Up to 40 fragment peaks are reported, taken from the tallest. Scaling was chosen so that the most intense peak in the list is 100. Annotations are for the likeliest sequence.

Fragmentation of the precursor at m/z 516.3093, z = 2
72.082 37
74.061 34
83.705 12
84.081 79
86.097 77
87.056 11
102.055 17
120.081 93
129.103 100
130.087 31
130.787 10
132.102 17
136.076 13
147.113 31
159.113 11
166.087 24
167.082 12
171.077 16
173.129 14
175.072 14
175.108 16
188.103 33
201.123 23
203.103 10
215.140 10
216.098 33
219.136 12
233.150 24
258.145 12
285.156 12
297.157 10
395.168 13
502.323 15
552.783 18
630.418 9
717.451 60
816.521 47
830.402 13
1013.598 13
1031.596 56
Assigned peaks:
129.103: y_1-H2O
84.081: Imm-K-NH3
86.097: Imm-L/I
717.451: y_6
816.521: y_7
72.082: Imm-V
74.061: Imm-T
216.098: b_2
188.103: a_2
130.087: y_1-NH3
147.113: y_1
102.055: Imm-E
502.323: y_4
258.145: y_2-H2O
87.056: a_1
297.157: b_3-H2O
630.418: y_5
Best candidate: NTVSKLLEK - 0.99
Modifications: none
Calculated mass: 1030.6023 Da
Mass error: +1.7 ppm
Matched intensity: 58%
Bonds covered: 5 of 8
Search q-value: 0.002
Neutral mass: 1030.604 Da
Stretches of unproven order: N1-T2, L6-E8

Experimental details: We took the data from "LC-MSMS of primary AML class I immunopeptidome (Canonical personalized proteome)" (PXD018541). The specimen is from Homo sapiens. Which protease was used? None; the peptides were measured undigested. Note that the instrument was Q Exactive HF.